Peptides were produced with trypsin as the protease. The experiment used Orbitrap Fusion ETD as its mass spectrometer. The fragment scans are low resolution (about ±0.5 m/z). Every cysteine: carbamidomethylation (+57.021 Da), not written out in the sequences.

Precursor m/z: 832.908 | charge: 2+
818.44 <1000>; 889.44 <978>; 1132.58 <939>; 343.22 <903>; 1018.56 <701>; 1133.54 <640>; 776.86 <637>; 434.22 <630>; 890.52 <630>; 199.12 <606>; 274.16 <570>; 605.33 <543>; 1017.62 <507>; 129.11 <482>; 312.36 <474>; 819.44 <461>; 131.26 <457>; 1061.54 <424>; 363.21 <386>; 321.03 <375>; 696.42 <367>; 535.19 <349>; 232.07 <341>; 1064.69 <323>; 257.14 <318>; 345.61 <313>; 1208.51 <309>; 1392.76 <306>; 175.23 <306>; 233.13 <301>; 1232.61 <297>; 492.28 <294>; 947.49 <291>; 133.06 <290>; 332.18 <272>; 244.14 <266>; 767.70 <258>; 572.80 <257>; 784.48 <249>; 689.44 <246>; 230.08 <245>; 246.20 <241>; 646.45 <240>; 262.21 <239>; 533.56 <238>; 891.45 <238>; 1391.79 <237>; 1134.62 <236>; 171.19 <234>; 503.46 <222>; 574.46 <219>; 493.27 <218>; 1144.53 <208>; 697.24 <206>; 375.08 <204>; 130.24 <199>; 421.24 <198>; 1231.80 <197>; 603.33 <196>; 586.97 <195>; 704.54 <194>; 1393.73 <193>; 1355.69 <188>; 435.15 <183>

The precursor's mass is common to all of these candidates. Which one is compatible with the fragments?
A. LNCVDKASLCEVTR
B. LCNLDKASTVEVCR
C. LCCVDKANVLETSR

Option C. The b and y ion matches total 3 for A, 7 for B and 18 for C.

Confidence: firm, 99%
Interpreted peaks:
y1	175.23
y2	262.21
y3	363.21
y4	492.28
y5	605.33
y6	704.54
y7	818.44
y8	889.44
y9	1017.62
y10	1132.58
y11	1231.80
y12	1391.79
y12^2+	696.42
y13^2+	776.86
b2	274.16
b3	434.22
y2-H2O	244.14
a2	246.20
b3 iso1	435.15
y7 iso1	819.44
y8 iso1	890.52
y10 iso1	1133.54